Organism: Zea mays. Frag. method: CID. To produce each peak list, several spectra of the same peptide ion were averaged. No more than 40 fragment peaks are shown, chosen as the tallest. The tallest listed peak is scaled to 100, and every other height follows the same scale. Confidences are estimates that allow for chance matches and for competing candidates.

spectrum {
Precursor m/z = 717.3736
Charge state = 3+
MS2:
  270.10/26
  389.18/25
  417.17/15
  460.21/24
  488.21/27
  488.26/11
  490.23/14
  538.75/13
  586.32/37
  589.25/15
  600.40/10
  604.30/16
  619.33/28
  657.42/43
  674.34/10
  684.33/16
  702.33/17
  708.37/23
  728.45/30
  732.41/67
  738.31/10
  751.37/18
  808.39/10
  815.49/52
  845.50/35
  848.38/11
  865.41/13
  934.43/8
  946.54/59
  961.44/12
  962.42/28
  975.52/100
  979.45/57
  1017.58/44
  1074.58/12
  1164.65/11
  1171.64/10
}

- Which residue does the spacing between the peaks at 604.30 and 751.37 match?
  The two peaks differ by 147.07; this matches phenylalanine (F), residue mass 147.07.

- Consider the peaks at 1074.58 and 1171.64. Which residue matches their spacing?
  A difference of 97.06 is observed; it matches proline (P), residue mass 97.05.

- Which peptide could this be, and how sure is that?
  {"IQFNTFGGNPVC[+57.0215]SAGGLAVLK": "99%"}

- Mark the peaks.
  488.26	y10²⁺
586.32	y12²⁺
600.40	y6
604.30	b5
657.42	y7
728.45	y8
751.37	b6
808.39	b7
815.49	y9
848.38	b8-NH3
865.41	b8
961.44	b9-H2O
962.42	b9-NH3
975.52	y10
979.45	b9
1074.58	y11
1171.64	y12

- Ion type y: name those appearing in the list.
  y6, y7, y8, y9, y10, y11 and y12.